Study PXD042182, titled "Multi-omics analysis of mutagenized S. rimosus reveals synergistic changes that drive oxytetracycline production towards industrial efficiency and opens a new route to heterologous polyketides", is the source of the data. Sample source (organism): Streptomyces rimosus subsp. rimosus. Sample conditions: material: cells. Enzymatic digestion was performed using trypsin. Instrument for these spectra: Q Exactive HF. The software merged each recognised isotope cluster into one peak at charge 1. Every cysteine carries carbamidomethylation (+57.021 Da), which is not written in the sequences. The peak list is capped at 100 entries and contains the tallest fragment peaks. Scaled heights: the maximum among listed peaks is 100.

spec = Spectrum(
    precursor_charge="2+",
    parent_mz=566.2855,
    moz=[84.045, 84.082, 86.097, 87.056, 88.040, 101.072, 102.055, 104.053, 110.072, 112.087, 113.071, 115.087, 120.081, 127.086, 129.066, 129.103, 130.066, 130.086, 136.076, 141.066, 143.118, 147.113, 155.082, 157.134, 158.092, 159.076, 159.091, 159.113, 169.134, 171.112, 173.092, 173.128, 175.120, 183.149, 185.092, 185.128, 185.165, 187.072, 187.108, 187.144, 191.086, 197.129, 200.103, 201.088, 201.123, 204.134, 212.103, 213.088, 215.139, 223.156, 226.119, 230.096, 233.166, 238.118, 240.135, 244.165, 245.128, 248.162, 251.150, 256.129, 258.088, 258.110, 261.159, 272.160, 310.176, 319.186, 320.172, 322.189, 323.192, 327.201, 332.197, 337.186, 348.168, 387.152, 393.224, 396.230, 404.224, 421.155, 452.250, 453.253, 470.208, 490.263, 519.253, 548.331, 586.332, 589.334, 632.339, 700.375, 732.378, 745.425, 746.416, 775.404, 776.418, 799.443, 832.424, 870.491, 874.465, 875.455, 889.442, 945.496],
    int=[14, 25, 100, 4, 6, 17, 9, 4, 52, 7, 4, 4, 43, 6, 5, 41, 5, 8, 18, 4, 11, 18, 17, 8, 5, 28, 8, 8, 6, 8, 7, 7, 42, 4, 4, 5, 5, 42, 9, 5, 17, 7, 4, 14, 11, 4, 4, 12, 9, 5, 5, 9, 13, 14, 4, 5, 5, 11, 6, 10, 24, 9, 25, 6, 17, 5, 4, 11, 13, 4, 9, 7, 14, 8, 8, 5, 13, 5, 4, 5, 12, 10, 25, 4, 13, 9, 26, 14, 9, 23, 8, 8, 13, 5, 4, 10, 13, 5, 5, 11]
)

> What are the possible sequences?
DAAELLDTQR, 0.99

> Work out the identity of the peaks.
  84.045 immonium E-H2O
  86.097 immonium L/I
  88.040 a1
  101.072 immonium Q
  102.055 immonium E
  112.087 immonium R-NH3
  158.092 y1-NH3
  159.076 a2
  175.120 y1
  187.072 b2
  258.110 b3
  387.152 b4
  404.224 y3
  519.253 y4
  632.339 y5
  745.425 y6
  874.465 y7
  945.496 y8

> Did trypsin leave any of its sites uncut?
None.

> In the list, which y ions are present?
y1, y3, y4, y5, y6, y7 and y8.

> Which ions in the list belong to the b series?
b2, b3 and b4.

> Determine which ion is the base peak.
The signal at m/z 86.097 is annotated immonium L/I: the immonium ion of leucine or isoleucine.